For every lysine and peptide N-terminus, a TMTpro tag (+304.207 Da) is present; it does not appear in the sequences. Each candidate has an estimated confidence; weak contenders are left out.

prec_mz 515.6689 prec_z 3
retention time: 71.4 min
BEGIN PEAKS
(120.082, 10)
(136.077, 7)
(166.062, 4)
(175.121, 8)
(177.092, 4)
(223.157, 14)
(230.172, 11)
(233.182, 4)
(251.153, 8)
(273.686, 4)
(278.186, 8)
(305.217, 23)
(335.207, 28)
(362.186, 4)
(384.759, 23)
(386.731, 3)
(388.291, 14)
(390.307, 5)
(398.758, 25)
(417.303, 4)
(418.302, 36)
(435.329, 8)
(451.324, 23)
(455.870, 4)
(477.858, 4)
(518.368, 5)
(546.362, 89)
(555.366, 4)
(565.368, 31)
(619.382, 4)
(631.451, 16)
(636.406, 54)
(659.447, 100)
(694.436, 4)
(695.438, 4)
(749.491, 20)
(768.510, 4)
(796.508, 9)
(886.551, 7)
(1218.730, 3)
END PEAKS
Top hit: IQLHLANK
How sure: 99%
Close rivals: n/a
Formula: C58[13C]14H123N15[15N]4O17
Calculated monoisotopic mass: 1543.9695 Da
Precursor error: +9.9 ppm
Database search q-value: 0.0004
Taxon: Mus musculus
Neutral mass: 1543.985 Da
Stretches of unproven order: none
Interpreted peaks:
ion	m/z
b3	659.447
b2	546.362
y3	636.406
b1	418.302
y2	565.368
b4(2+)	398.758
y1	451.324
intact tag	305.217
y4	749.491
a3	631.451
internal LH-28	223.157
b4	796.508
internal LH	251.153
y5	886.551
a2	518.368
a1	390.307
y3-17	619.382
a4	768.510

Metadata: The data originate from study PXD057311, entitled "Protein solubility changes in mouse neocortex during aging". Sampled organism(s): Mus musculus. Conditions of this sample: run type: fraction series; material: neocortex; fraction: basic pH fraction 30. The peptides come from proteins digested with trypsin. These are HCD spectra acquired on Orbitrap Exploris 480.